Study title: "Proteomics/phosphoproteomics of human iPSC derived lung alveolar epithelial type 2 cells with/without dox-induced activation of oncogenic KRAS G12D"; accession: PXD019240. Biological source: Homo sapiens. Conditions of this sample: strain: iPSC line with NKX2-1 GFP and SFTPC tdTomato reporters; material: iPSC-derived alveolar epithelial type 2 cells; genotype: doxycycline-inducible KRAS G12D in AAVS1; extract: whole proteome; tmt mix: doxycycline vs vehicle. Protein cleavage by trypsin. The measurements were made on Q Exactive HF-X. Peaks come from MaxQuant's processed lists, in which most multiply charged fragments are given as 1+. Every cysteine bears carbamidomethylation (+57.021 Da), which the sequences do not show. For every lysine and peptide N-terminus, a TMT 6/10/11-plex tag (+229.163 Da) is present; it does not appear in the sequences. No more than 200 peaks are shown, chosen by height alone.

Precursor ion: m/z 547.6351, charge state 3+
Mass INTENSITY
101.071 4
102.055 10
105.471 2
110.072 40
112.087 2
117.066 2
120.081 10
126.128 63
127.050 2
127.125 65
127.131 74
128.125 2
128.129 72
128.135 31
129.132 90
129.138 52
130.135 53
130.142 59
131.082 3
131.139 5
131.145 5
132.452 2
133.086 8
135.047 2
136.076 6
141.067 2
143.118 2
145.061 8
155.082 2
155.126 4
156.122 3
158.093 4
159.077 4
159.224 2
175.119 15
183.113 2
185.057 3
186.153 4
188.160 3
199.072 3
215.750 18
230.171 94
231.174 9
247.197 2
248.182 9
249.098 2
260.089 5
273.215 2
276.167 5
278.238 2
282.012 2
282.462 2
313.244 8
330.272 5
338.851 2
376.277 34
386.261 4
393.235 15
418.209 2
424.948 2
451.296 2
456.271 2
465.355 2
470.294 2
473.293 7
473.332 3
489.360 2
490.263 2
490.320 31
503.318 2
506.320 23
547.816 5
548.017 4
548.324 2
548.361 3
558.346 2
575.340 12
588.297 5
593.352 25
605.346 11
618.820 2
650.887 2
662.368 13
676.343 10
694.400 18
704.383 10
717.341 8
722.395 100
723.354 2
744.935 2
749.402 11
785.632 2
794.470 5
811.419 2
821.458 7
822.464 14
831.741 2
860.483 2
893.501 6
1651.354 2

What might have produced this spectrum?
YLSEVASGDNK 0.99

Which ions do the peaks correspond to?
376.28 -> y1; 490.32 -> y2; 605.35 -> y3; 662.37 -> y4; 749.40 -> y5; 393.24 -> b1; 506.32 -> b2; 593.35 -> b3; 722.40 -> b4; 821.46 -> b5; 473.29 -> y2-NH3; 575.34 -> b3-H2O; 704.38 -> b4-H2O; 694.40 -> a4; 117.07 -> internal SG-CO; 127.05 -> internal SG-H2O; 131.08 -> internal AS-CO; 141.07 -> internal AS-H2O; 145.06 -> internal SG; 159.08 -> internal AS; 260.09 -> internal SGD; 102.06 -> immonium E; 136.08 -> immonium Y; 230.17 -> intact tag; 126.13 -> reporter ion; 127.13 -> reporter ion; 127.13 -> reporter ion; 128.13 -> reporter ion; 128.13 -> reporter ion; 128.14 -> reporter ion; 129.13 -> reporter ion; 129.14 -> reporter ion; 130.14 -> reporter ion; 130.14 -> reporter ion; 131.14 -> reporter ion; 131.15 -> reporter ion; 231.17 -> intact tag M+1

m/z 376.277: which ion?
Ion y1 is the peak at m/z 376.277: the last residue (K), charge 1+.

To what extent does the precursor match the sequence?
+0.7 ppm, based on a calculated m/z of 547.6347.